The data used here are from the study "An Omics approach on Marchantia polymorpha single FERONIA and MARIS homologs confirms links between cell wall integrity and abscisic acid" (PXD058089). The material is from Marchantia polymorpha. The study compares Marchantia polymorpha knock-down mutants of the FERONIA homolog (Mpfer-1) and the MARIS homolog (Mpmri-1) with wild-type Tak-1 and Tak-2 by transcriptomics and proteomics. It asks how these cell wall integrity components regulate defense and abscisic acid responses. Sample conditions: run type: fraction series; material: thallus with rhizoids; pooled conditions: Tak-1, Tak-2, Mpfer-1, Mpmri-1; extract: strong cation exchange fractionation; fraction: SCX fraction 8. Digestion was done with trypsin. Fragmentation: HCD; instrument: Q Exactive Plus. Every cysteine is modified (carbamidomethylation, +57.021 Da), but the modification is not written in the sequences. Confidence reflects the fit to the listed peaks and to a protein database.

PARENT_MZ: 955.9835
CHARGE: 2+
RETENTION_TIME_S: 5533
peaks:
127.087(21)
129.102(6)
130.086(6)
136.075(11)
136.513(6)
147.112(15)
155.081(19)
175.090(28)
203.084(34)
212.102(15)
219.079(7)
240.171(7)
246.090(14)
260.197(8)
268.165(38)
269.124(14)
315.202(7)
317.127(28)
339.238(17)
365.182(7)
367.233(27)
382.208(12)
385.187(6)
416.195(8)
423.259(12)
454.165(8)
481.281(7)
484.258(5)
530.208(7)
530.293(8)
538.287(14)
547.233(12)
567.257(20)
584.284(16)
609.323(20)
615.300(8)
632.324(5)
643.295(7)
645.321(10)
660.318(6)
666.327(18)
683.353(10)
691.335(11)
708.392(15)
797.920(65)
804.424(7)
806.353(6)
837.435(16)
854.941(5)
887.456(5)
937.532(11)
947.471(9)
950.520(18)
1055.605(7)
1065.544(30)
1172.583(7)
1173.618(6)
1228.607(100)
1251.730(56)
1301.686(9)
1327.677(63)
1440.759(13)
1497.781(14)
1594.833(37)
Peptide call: AMNPGLVYDLEVADYIK
ID confidence: near certain
Could also be: nothing close
Mods: none; Share of listed intensity explained: 76%; Cleavages seen: 15 of 16; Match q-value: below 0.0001; Observed mass: 1909.952 Da; Stretches of unproven order: A1-M2
Annotated peaks:
mz,ion
147.112,y1+
260.197,y2+
423.259,y3+
538.287,y4+
609.323,y5+
708.392,y6+
837.435,y7+
950.520,y8+
1065.544,y9+
1228.607,y10+
1327.677,y11+
1440.759,y12+
1497.781,y13+
1594.833,y14+
797.920,y14++
854.941,y15++
203.084,b2+
317.127,b3+
584.284,b6+
683.353,b7+
129.102,y1-H2O+
130.086,y1-NH3+
567.257,b6-NH3+
666.327,b7-NH3+
175.090,a2+
947.471,prec-NH3++
127.087,PG-CO internal
155.081,PG internal
212.102,NP internal
246.090,MN internal
268.165,PGL internal
269.124,NPG internal
367.233,PGLV internal
382.208,NPGL internal
530.293,PGLVY internal
645.321,PGLVYD internal
136.075,Imm-Y